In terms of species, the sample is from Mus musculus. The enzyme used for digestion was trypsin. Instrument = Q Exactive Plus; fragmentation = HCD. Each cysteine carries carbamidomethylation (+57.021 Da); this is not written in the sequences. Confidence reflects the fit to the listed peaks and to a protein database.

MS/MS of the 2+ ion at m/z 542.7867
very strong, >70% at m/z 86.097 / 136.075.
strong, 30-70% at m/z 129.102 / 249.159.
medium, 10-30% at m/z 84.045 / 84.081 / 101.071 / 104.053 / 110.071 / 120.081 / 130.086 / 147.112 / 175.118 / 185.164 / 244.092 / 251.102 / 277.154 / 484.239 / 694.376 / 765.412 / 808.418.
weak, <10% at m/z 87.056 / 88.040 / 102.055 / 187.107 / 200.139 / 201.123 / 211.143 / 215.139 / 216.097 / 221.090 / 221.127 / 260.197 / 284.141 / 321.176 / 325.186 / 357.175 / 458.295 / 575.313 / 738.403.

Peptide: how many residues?
It has 9 residues.

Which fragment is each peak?
147.112	y1+
321.176	y3+
484.239	y4+
694.376	y6+
808.418	y7+
277.154	b2+
129.102	y1-H2O+
130.086	y1-NH3+
249.159	a2+
211.143	int PL
251.102	int YS
325.186	int LNP
84.081	K-NH3 immonium
86.097	L/I immonium
87.056	N immonium
136.075	Y immonium

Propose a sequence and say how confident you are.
{"YLNPLYSSK": "99%"}